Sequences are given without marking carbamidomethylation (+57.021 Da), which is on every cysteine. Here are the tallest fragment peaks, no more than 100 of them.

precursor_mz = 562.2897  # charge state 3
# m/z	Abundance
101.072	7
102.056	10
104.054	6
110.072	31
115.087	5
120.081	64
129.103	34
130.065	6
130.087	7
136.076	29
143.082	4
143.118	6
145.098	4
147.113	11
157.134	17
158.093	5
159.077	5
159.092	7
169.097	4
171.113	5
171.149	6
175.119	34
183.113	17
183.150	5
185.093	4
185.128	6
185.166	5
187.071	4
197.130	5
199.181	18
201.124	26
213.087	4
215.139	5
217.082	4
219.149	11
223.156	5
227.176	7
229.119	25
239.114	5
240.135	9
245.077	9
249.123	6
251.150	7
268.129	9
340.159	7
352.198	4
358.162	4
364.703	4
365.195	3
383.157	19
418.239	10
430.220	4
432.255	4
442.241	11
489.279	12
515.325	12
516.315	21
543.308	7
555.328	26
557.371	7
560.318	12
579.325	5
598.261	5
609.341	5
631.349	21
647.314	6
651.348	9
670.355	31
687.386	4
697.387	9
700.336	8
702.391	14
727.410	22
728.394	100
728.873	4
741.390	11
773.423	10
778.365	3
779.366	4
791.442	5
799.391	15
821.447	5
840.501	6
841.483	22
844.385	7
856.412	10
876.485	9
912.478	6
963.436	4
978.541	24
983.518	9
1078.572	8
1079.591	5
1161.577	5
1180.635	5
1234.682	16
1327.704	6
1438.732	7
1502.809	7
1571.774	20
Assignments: y1 (175.119); y4 (516.315); y5 (631.349); y6 (728.394); y6^2 (364.703); y7 (841.483); y8 (978.541); y9 (1079.591); y10 (1180.635); y11 (1327.704); y12^2 (728.873); y13 (1571.774); b2 (229.119); b3 (358.162); b7 (844.385); y1-17 (158.093); y12-18 (1438.732); a2 (201.124); internal THL (352.198); immonium E (102.056); immonium H (110.072); immonium F (120.081)
Ranked matches:
1) LDEFTTHLPDIVQ[Deamidated]R	almost certain
Modified residues: deamidation on Q13
Formula: C75H117N19O25
Calculated mass: 1683.8468 Da
Matched intensity: 39%
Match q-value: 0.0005
Order not shown by the fragments: I11-Q13

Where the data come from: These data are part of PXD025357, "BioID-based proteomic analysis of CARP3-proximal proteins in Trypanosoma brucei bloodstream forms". Organism(s): Trypanosoma brucei. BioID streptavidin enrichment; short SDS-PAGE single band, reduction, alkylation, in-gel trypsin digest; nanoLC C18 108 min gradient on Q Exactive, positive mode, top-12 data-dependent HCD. Sample details: material: cells; time: bloodstream form. Proteins were digested with trypsin. The instrument was Q Exactive. Fragments with a clear isotope pattern were recalculated as singly charged ions.